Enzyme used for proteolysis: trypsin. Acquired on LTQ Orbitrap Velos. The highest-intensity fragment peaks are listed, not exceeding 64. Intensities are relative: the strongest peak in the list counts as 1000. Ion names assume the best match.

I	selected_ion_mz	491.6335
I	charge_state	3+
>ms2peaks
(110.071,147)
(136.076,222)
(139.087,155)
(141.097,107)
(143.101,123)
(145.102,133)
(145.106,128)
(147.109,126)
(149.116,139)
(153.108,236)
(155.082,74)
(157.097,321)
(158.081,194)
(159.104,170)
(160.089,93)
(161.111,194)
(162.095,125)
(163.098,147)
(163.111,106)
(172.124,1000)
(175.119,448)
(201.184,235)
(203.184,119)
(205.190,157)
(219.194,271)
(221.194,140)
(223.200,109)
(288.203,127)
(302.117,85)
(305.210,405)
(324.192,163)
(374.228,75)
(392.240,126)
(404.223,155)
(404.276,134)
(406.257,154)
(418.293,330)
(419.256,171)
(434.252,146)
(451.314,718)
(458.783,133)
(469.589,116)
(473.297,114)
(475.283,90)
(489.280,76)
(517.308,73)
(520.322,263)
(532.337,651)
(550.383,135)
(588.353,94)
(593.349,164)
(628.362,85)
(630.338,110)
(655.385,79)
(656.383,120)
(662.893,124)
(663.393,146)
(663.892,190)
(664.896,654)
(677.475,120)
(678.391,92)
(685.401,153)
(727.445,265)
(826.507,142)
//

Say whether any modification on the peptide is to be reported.
Yes, as follows: an iTRAQ 8-plex tag on the N-terminus.

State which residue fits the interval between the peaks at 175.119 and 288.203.
gap=113.084; residue=leucine or isoleucine (L/I); residue mass=113.084

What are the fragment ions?
175.119 y1+, 288.203 y2+, 517.308 y4+, 727.445 y6+, 826.507 y7+, 520.322 y9++, 434.252 b1+, 324.192 b3++, 593.349 b8++, 406.257 a1+, 305.210 cleaved tag

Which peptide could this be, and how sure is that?
1. (itraq8)-EGRVPLQTLR, 0.98